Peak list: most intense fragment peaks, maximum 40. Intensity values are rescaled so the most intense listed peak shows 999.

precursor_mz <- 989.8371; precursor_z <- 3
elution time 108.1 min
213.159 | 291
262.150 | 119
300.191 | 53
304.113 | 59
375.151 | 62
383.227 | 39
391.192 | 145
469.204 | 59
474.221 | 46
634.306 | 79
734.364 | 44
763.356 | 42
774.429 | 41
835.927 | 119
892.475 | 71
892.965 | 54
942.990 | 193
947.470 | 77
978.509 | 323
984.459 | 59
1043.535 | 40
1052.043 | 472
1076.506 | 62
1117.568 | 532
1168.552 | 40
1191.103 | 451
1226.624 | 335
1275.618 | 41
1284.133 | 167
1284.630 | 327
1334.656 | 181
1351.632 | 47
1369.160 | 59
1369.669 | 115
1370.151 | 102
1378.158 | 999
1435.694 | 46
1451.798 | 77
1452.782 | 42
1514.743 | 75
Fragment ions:
1378.158,y24(2+)
1117.568,y19(2+)
1052.043,y18(2+)
1191.103,y20(2+)
1226.624,y21(2+)
1284.630,y22(2+) M+1
978.509,y17(2+)
213.159,b2
942.990,y16(2+)
1334.656,y23(2+)
1284.133,y22(2+)
391.192,y3
262.150,y2
835.927,y14(2+)
1369.669,y24-17(2+)
634.306,y5
947.470,y8
1514.743,y13
892.475,y15(2+)
1076.506,y9
375.151,internal STDA
304.113,internal STD
1369.160,y24-18(2+)
300.191,b3
734.364,b7
763.356,y6
1275.618,y22-17(2+)
1043.535,y18-17(2+)
383.227,b4-18
Call: VISTDAFMFATIRPNNIEALEKDESR
Certainty: 0.99
Modifications: none | Chemical formula: C129H207N35O43S | From protein: Electron transfer flavoprotein subunit alpha (BATR1942_12020, A0ABM5LZP2) | Location: 144-169 | Neutral mass: 2966.489 Da | Order not fixed by the main ion series: V1-I2, P14-I17, A19-L20, K22-D23, S25-R26

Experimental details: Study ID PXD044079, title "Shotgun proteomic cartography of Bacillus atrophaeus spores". The material is from Bacillus atrophaeus ATCC 9372. The sample: strain: ATCC 9372; material: spores; extract: SDS-PAGE single band, trypsin digest. enzyme=trypsin. The instrument was Q Exactive HF.